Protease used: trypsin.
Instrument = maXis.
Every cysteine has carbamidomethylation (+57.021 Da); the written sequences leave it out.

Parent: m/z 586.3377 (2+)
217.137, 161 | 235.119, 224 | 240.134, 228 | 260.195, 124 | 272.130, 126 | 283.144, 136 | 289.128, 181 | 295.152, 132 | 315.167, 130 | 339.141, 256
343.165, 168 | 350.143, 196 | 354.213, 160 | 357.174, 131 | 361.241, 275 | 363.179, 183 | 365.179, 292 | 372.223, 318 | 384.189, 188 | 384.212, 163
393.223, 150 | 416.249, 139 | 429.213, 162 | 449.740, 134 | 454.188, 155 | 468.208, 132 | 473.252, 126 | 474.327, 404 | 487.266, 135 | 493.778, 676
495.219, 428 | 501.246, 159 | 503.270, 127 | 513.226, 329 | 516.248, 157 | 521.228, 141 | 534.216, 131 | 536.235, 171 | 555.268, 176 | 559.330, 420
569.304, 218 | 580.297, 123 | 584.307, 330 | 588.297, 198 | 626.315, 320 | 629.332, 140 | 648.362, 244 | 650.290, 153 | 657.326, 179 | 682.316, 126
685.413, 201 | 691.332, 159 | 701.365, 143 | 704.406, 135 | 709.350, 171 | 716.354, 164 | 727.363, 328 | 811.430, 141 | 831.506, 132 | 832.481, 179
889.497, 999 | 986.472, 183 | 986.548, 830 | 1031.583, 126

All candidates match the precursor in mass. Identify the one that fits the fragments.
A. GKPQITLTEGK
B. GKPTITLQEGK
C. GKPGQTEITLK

C. Matched b and y fragment ions: 4 for A, 3 for B and 9 for C.

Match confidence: 99%
Peaks accounted for: y2+ 260.195, y3+ 361.241, int. PGQT 384.189, y4+ 474.327, y9++ 493.778, int. PGQTE 513.226, b6+ 569.304, int. PGQTEI 626.315, b8+ 811.430, y7+ 832.481, y8+ 889.497, y9+ 986.548